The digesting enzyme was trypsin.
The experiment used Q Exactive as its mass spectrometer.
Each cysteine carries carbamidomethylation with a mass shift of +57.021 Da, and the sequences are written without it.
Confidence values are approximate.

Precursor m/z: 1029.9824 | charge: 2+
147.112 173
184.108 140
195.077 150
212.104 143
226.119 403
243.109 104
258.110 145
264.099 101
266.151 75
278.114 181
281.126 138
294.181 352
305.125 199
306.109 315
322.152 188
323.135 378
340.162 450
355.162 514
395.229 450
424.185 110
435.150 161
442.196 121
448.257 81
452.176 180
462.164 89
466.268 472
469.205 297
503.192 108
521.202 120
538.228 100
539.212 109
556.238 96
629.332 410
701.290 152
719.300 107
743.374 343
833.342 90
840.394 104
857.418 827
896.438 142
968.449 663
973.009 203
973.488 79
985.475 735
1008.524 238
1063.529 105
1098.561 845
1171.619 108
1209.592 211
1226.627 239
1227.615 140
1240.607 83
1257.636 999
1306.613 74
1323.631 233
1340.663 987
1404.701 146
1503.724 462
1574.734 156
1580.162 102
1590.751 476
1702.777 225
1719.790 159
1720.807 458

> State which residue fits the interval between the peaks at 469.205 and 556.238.
The gap amounts to 87.033; the matching residue is serine (S) at residue mass 87.032.

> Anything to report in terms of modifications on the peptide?
No, there is none to report.

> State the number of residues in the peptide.
Residues: 17.

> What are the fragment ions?
147.112 y1+, 184.108 a2+, 195.077 b2-NH3+, 212.104 b2+, 226.119 PQ internal, 243.109 NQ internal, 258.110 QE internal, 278.114 YN internal, 294.181 y2+, 322.152 b3-H2O+, 323.135 b3-NH3+, 340.162 b3+, 355.162 PQE internal, 395.229 y3+, 442.196 PQES internal, 448.257 y4-H2O+, 452.176 b4-NH3+, 466.268 y4+, 469.205 b4+, 538.228 b5-H2O+, 539.212 b5-NH3+, 556.238 b5+, 629.332 y5+, 701.290 b6-H2O+, 719.300 b6+, 743.374 y6+, 833.342 b7+, 840.394 y7-NH3+, 857.418 y7+, 968.449 y8-NH3+, 985.475 y8+, 1098.561 y9+, 1209.592 y10-NH3+, 1226.627 y10+, 1323.631 y11-NH3+, 1340.663 y11+, 1503.724 y12+, 1590.751 y13+, 1702.777 y14-NH3+, 1719.790 y14+

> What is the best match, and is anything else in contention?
{"NPQESYNQLQNNYATFK": "firm, 99%"}

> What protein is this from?
ABC transporter permease (FUT82_09550, A0A0B7GY95, Treponema phagedenis), residues 81 to 97.

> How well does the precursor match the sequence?
From the calculated m/z, 1029.9794, an error of +2.9 ppm follows.

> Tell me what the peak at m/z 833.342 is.
m/z 833.342 is due to b7+, that is, the first 7 residues (NPQESYN), charge 1+.